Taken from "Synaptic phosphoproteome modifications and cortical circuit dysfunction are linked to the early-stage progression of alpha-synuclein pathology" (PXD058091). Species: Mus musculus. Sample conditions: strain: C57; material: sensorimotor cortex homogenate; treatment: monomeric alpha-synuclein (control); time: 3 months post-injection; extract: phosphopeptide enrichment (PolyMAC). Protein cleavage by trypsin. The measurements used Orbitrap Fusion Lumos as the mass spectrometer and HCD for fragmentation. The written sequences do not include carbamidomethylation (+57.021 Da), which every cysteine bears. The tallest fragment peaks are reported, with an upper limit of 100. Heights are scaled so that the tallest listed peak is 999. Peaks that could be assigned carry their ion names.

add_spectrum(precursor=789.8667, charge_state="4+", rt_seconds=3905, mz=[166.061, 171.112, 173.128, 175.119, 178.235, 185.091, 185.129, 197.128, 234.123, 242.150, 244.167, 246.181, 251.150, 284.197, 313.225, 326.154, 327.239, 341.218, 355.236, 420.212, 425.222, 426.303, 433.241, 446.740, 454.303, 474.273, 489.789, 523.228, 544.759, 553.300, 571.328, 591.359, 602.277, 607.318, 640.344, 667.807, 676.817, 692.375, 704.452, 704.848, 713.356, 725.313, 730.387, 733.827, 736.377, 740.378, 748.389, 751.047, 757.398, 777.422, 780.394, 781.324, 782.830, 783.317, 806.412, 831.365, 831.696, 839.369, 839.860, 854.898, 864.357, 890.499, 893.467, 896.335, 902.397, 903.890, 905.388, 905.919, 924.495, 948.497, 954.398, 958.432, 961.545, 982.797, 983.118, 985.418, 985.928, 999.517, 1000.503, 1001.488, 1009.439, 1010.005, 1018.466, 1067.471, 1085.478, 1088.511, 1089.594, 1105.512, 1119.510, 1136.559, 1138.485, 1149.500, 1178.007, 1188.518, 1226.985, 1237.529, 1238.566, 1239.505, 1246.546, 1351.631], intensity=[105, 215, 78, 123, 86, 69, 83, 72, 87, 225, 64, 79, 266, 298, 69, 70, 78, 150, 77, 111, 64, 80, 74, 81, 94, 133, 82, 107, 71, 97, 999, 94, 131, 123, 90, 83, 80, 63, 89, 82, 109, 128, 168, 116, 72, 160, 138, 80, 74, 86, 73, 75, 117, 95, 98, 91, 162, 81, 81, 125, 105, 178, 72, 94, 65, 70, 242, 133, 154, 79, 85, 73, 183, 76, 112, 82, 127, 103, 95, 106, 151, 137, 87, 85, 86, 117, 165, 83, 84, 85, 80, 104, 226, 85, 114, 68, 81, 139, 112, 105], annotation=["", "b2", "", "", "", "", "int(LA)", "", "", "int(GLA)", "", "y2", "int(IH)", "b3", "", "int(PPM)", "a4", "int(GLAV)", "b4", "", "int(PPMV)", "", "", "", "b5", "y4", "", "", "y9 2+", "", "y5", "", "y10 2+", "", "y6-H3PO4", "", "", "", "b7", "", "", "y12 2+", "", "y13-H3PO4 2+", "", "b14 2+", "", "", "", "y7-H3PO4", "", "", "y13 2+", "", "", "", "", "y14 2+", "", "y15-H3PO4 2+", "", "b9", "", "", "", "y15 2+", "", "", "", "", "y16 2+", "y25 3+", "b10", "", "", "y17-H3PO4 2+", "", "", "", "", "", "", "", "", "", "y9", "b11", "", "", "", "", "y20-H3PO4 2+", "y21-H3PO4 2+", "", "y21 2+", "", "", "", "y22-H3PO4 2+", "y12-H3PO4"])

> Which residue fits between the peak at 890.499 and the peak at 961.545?
The observed gap, 71.046, agrees with the residue mass of alanine (A), 71.037.

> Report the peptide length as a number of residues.
The peptide has 28 residues.

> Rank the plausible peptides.
LGLAVIHGEAQCTELDMDDGRHS[Phospho]PPMVK
Certainty: 99%
Not ruled out: -

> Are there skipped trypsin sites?
Missed after R21; count 1.

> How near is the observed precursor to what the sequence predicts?
Calculated m/z: 789.8633; error: +4.4 ppm.

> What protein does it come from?
Phosphoribosyl pyrophosphate synthase-associated protein 1 (Prpsap1, Q9D0M1), residues 193 to 220.

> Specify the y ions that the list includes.
y2, y4, y5, y9, y10, y12, y13, y14, y15, y16, y21 and y25.